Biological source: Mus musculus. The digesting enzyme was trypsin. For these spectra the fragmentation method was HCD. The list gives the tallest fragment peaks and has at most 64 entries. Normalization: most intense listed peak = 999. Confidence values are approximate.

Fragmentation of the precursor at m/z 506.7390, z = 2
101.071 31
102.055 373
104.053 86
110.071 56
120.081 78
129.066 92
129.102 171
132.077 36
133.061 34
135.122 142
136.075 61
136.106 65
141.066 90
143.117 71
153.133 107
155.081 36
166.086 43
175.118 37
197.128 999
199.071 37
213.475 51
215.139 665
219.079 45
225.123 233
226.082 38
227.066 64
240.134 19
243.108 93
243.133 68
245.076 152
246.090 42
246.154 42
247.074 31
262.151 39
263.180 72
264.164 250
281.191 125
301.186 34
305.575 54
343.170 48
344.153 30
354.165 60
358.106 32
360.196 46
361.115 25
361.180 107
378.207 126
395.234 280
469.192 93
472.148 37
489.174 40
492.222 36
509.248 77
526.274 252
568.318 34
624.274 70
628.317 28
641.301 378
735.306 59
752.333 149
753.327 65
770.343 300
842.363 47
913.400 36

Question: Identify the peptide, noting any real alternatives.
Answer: ELEDMNQK[+6.0201], confident, 99%

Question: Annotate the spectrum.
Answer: immonium Q (101.071) | a1 (102.055) | immonium M (104.053) | y1-H2O (135.122) | y1-NH3 (136.106) | y1 (153.133) | a2 (215.139) | int(DM-CO) (219.079) | b2-H2O (225.123) | int(ED-H2O) (227.066) | int(NQ) (243.108) | b2 (243.133) | int(ED) (245.076) | int(MN) (246.090) | int(DM) (247.074) | y2-H2O (263.180) | y2-NH3 (264.164) | y2 (281.191) | b3-H2O (354.165) | int(DMN) (361.115) | y3-NH3 (378.207) | y3 (395.234) | b4-H2O (469.192) | int(DMNQ) (489.174) | y4-NH3 (509.248) | y4 (526.274) | y5-NH3 (624.274) | y5 (641.301) | y6-H2O (752.333) | y6 (770.343)

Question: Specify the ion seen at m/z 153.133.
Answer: The ion y1 gives the peak at m/z 153.133; it corresponds to the last residue (K), charge 1+.

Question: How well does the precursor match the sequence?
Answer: m/z (calc) = 506.7392; error = -0.4 ppm.

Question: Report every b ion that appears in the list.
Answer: b2.